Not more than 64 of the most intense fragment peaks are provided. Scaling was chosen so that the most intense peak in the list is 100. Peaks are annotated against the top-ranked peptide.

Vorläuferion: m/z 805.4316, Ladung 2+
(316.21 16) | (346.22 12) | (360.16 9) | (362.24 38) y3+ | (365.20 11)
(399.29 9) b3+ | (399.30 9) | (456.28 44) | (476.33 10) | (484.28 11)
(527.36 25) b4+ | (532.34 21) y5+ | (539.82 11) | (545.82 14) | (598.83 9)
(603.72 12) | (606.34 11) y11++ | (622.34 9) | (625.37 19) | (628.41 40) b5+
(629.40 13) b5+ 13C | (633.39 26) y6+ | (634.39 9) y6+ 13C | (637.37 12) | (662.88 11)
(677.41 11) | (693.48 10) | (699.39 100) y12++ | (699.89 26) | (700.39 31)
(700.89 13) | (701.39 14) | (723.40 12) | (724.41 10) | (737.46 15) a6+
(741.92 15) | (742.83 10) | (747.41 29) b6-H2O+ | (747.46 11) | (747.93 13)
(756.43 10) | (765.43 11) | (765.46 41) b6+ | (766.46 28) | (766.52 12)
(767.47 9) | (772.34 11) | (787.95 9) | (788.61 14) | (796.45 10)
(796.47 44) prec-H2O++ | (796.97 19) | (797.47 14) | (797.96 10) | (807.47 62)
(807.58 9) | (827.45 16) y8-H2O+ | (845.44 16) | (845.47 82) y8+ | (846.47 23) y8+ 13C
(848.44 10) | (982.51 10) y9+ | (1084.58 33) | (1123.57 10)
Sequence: VLK[+58.0055]QTHPDTGISQK, probability 75%
Neutral mass: 1608.849 Da

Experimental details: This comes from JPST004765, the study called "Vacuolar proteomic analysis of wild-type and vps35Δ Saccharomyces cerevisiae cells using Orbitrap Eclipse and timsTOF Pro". The sample comes from Saccharomyces cerevisiae. The sample: strain: BY4741; material: isolated vacuoles; genotype: vps35 deletion; time: stationary phase. Proteins were cut into peptides with trypsin. Fragment tolerance: 0.5 m/z.